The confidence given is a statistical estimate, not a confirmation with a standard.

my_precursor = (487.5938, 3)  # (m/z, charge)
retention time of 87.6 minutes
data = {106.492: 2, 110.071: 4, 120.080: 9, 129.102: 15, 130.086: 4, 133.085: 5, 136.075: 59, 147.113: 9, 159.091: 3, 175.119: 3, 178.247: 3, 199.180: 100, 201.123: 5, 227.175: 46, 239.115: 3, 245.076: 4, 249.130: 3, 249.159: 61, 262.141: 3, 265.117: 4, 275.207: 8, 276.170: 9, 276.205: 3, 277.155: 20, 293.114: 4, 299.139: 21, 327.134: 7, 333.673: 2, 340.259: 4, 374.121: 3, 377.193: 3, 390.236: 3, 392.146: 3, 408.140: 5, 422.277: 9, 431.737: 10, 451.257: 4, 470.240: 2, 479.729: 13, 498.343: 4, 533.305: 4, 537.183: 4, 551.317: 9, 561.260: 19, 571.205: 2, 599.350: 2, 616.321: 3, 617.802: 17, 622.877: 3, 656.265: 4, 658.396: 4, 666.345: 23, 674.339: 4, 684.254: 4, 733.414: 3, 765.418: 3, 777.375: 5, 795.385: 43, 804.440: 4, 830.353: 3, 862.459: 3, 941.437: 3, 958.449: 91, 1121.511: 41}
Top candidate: LLLYYEDEFKK - 99%
Modifications: none
Chemical formula: C71H105N13O20
Calculated mass: 1459.7599 Da
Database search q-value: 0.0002
Neutral mass: 1459.760 Da
Marked peaks: 120.080 immonium F, 129.102 y1-H2O, 130.086 y1-NH3, 136.075 immonium Y, 147.113 y1, 199.180 a2, 227.175 b2, 245.076 int. ED, 249.159 int. LY-CO, 265.117 int. YE-CO, 275.207 y2, 276.170 int. FK, 277.155 int. LY, 293.114 int. YE, 299.139 int. YY-CO, 327.134 int. YY, 333.673 y5^2, 340.259 b3, 374.121 int. EDE, 390.236 int. LLY, 392.146 int. DEF, 408.140 int. YED, 422.277 y3, 479.729 y7^2, 533.305 y4-H2O, 537.183 int. YEDE, 551.317 y4, 561.260 y8^2, 571.205 int. YYED, 617.802 y9^2, 666.345 y5, 674.339 y10^2, 777.375 y6-H2O, 795.385 y6, 958.449 y7, 1121.511 y8

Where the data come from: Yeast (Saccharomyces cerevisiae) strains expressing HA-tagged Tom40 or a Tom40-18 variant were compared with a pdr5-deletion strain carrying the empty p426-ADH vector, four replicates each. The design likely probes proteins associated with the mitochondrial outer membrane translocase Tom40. Sample conditions: organism: Saccharomyces cerevisiae. Proteins were digested with trypsin. Dissociation method: HCD.